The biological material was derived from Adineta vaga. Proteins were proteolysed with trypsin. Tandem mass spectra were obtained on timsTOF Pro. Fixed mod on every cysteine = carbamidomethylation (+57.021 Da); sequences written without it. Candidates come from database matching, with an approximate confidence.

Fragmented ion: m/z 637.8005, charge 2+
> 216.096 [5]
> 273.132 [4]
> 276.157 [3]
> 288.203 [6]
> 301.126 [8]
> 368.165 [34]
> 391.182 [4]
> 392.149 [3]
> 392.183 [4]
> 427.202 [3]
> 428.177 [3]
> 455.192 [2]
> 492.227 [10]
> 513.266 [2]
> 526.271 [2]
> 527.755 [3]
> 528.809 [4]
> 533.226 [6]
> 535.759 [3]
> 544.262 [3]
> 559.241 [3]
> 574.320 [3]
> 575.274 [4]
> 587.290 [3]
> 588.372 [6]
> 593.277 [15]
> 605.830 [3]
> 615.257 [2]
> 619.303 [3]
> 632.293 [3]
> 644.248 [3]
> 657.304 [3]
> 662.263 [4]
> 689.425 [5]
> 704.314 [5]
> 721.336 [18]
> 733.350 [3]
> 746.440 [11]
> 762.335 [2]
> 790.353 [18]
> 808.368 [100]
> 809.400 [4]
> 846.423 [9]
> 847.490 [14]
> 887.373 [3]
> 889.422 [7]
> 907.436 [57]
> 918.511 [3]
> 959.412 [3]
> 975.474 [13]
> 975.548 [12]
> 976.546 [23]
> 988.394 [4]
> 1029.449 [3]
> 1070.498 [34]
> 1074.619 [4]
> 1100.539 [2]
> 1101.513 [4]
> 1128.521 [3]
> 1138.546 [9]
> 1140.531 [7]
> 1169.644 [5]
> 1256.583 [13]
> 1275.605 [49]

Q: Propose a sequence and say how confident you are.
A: GFYVSQTTDEK (99%)

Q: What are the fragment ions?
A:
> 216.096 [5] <int SQ>
> 273.132 [4] <?>
> 276.157 [3] <y2>
> 288.203 [6] <?>
> 301.126 [8] <?>
> 368.165 [34] <?>
> 391.182 [4] <y3>
> 392.149 [3] <?>
> 392.183 [4] <?>
> 427.202 [3] <?>
> 428.177 [3] <?>
> 455.192 [2] <?>
> 492.227 [10] <y4>
> 513.266 [2] <?>
> 526.271 [2] <?>
> 527.755 [3] <?>
> 528.809 [4] <?>
> 533.226 [6] <?>
> 535.759 [3] <y9 2+>
> 544.262 [3] <?>
> 559.241 [3] <?>
> 574.320 [3] <?>
> 575.274 [4] <?>
> 587.290 [3] <?>
> 588.372 [6] <?>
> 593.277 [15] <y5>
> 605.830 [3] <?>
> 615.257 [2] <?>
> 619.303 [3] <?>
> 632.293 [3] <?>
> 644.248 [3] <?>
> 657.304 [3] <?>
> 662.263 [4] <?>
> 689.425 [5] <?>
> 704.314 [5] <y6-NH3>
> 721.336 [18] <y6>
> 733.350 [3] <?>
> 746.440 [11] <?>
> 762.335 [2] <?>
> 790.353 [18] <y7-H2O>
> 808.368 [100] <y7>
> 809.400 [4] <?>
> 846.423 [9] <?>
> 847.490 [14] <?>
> 887.373 [3] <?>
> 889.422 [7] <y8-H2O>
> 907.436 [57] <y8>
> 918.511 [3] <?>
> 959.412 [3] <?>
> 975.474 [13] <?>
> 975.548 [12] <?>
> 976.546 [23] <?>
> 988.394 [4] <?>
> 1029.449 [3] <?>
> 1070.498 [34] <y9>
> 1074.619 [4] <?>
> 1100.539 [2] <?>
> 1101.513 [4] <?>
> 1128.521 [3] <?>
> 1138.546 [9] <?>
> 1140.531 [7] <?>
> 1169.644 [5] <?>
> 1256.583 [13] <?>
> 1275.605 [49] <?>

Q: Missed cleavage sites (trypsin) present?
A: Missed sites: 0.